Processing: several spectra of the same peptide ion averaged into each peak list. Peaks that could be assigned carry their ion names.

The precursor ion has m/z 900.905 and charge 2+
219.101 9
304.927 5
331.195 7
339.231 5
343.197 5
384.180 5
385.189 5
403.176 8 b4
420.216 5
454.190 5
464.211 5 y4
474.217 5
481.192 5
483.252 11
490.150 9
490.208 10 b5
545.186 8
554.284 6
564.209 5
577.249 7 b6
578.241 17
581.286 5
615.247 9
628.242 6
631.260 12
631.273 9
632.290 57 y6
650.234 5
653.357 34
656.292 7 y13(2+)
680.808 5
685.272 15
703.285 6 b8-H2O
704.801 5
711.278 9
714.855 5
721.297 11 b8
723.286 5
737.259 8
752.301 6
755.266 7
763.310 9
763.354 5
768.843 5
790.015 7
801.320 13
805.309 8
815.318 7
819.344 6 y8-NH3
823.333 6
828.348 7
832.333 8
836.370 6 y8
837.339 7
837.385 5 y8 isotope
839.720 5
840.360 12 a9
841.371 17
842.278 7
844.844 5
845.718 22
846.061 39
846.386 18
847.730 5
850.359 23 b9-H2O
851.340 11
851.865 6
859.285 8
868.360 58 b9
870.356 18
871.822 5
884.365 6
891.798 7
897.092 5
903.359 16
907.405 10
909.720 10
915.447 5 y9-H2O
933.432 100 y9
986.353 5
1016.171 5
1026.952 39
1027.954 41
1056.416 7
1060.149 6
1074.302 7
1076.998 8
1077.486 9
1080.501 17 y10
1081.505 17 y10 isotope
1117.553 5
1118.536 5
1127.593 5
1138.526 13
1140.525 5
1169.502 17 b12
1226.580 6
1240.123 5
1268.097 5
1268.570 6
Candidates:
1. LSDSSSSGFPGFPASSDR [probable]
Modified residues: none | Residues the ladder does not order: L1-S4, S7-G8, G11-F12, P13-A14, S15-R18

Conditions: Derived from Zea mays. The experiment used CID for fragmentation.